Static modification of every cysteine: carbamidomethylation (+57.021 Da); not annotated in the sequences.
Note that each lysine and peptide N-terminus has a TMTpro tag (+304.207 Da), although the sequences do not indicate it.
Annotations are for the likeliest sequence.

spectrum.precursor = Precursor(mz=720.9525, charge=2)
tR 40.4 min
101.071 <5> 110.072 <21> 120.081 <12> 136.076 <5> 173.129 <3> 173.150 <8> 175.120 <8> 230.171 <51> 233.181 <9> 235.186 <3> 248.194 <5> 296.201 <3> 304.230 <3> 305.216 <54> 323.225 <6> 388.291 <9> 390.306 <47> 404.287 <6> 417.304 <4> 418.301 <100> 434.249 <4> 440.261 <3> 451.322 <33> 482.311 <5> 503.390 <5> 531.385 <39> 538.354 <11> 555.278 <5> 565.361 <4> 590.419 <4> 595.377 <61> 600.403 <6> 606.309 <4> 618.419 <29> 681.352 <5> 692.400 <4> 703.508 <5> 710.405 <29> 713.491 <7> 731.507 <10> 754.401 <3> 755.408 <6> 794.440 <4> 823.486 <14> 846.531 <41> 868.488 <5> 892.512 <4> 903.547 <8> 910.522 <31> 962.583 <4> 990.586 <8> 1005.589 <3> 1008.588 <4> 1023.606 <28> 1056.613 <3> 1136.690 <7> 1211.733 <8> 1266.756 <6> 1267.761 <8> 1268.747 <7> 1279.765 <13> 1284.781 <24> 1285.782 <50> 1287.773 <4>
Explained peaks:
y1 +K 451.322
y2 +S 538.354
y3 +G 595.377
y4 +D 710.405
y5 +L 823.486
y6 +S 910.522
y7 +I 1023.606
b1 +I 418.301
b2 +I 531.385
b3 +S 618.419
b4 +L 731.507
b5 +D 846.531
b6 +G 903.547
b7 +S 990.586
y4-H2O 692.400
y6-H2O 892.512
y7-H2O 1005.589
b3-H2O 600.403
b4-H2O 713.491
a1 390.306
a2 503.390
a3 590.419
a4 703.508
a7 962.583
whole tag 305.216
ID: IISLDGSK
Assignment confidence: 0.99
Monoisotopic mass: 1439.8845 Da
Matched intensity: 63%
Source protein: Homer protein homolog 1 (Homer1, Q9Z2Y3)
Species: Mus musculus
Order not shown by the fragments: none

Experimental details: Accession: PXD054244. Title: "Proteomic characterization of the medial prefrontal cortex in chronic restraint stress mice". Sampled organism(s): Mus musculus. Recorded for this sample: material: medial prefrontal cortex. Protein cleavage by trypsin. Acquisition instrument: Orbitrap Fusion Lumos.